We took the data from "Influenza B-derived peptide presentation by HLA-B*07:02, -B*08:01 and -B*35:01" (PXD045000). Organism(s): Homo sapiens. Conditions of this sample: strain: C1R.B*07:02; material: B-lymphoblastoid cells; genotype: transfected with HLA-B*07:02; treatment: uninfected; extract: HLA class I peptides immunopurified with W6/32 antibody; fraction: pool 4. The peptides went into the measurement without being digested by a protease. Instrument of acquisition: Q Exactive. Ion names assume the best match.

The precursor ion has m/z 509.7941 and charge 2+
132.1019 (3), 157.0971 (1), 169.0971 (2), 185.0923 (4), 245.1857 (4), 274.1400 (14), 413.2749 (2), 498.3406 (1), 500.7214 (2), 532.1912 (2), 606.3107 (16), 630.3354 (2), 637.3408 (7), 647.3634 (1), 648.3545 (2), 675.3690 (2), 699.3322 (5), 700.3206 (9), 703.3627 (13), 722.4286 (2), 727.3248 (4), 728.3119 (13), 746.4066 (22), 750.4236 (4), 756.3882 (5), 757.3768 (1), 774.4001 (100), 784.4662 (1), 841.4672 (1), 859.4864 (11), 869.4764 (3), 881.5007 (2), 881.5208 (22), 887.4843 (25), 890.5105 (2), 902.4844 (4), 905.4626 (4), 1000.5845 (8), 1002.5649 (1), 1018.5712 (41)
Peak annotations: 132.1019 (y1), 245.1857 (y2), 413.2749 (y4), 784.4662 (y7), 881.5208 (y8), 606.3107 (b5), 703.3627 (b6), 774.4001 (b7), 887.4843 (b8), 756.3882 (b7-H2O), 757.3768 (b7-NH3), 869.4764 (b8-H2O), 675.3690 (a6), 746.4066 (a7), 859.4864 (a8), 169.0971 (internal PA), 637.3408 (internal PRSQPA)
Best match: HPRSQPAIL
Probability correct: 99%
Mods: none | Molecular formula: C45H75N15O12 | Monoisotopic mass: 1017.5720 Da | Explained intensity: 65% | Backbone bonds with an ion: 6 of 8 | Neutral mass: 1017.574 Da | Order not shown by the fragments: R3-Q5